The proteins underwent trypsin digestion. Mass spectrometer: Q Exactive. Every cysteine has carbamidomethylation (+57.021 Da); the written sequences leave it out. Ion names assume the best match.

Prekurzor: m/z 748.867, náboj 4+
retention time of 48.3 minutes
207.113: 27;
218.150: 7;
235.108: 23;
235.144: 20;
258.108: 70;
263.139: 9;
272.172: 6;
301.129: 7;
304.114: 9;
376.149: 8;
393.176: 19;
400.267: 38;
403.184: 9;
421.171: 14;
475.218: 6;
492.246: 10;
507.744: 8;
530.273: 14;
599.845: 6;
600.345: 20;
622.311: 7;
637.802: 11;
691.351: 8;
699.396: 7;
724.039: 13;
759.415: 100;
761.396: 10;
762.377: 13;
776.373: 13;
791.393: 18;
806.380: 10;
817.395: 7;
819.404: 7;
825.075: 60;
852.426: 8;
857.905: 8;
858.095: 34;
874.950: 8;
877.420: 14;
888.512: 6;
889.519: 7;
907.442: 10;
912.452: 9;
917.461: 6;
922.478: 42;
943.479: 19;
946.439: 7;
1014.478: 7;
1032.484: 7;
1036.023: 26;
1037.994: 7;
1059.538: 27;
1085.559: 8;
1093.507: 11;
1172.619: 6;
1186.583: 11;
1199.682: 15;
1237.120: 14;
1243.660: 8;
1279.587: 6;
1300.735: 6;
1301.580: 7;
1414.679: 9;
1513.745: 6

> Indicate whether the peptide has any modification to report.
Negative.

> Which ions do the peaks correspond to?
272.172,y(2)
400.267,y(3)
759.415,y(6)
922.478,y(7)
1059.538,y(8)
530.273,y(8)++
1172.619,y(9)
1243.660,y(10)
874.950,y(14)++
943.479,y(15)++
1085.559,y(18)++
724.039,y(18)+++
762.377,y(19)+++
1186.583,y(20)++
791.393,y(20)+++
825.075,y(21)+++
858.095,y(22)+++
912.452,y(23)+++
258.108,b(3)
421.171,b(4)
393.176,a(4)
207.113,internal-AY-CO
235.108,internal-AY
235.144,internal-YV-CO
263.139,internal-YV
301.129,internal-HY
304.114,internal-TSD
403.184,internal-VTSD

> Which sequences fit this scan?
GEAYVTSDVGQHQMFVALHYPFDKPR
Confidence: almost certain

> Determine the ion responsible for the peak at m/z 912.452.
The identity of the m/z 912.452 peak is y(23)+++: the last 23 residues (YVTSDVGQHQMFVALHYPFDKPR), charge 3+.

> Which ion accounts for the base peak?
Ion y(6) is the peak at m/z 759.415: the last 6 residues (PFDKPR), charge 1+.

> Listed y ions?
y2, y3, y6, y7, y8, y9, y10, y14, y15, y18, y19, y20, y21, y22 and y23.